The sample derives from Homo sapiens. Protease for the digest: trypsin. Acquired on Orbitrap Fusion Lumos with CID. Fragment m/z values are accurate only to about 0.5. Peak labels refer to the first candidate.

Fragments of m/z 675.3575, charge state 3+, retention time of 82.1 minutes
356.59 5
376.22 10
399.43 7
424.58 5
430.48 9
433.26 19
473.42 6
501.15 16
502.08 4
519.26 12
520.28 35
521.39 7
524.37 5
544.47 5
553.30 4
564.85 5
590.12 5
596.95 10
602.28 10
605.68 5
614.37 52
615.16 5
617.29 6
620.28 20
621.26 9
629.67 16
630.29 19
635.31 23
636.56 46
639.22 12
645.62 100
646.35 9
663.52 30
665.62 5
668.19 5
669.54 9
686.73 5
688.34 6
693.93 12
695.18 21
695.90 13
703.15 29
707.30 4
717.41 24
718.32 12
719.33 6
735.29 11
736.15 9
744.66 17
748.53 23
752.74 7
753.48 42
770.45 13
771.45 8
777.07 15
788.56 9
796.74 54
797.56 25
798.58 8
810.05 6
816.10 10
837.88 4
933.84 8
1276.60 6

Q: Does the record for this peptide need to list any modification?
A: Yes: acetylation on the N-terminus, oxidation on M1, a TMT 6/10/11-plex tag on K9 and a TMT 6/10/11-plex tag on K14.

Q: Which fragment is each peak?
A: 376.22 -> y1+ | 433.26 -> y2+ | 501.15 -> b4-H2O+ | 502.08 -> b4-H2O+ M+1 | 519.26 -> b4+ | 520.28 -> y3+ | 521.39 -> y3+ M+1 | 553.30 -> y6++ | 596.95 -> y7++ | 602.28 -> b5-H2O+ | 617.29 -> y4-H2O+ | 620.28 -> b5+ | 621.26 -> b5+ M+1 | 630.29 -> b9-NH3++ or b9-H2O++ | 635.31 -> y4+ | 636.56 -> y8-H2O++ | 639.22 -> b9++ | 645.62 -> y8++ | 669.54 -> precursor-H2O+++ | 693.93 -> y9-H2O++ | 703.15 -> y9++ | 707.30 -> a6+ | 735.29 -> b6+ | 748.53 -> y5+ | 753.48 -> y10++ | 796.74 -> b12++ | 810.05 -> y11++ | 816.10 -> b13-H2O++ | 1276.60 -> b9+

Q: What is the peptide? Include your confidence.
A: (+42.01)-M(+15.99)ESLTDPSK(+229.16)LDSGK(+229.16) [0.99]

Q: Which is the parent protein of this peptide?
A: Putative heat shock protein HSP 90-alpha A4 (HSP90AA4P, Q58FG1), residues 1 to 14.

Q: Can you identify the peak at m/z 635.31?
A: For m/z 635.31, the assignment is y4+: the last 4 residues (DSGK), charge 1+.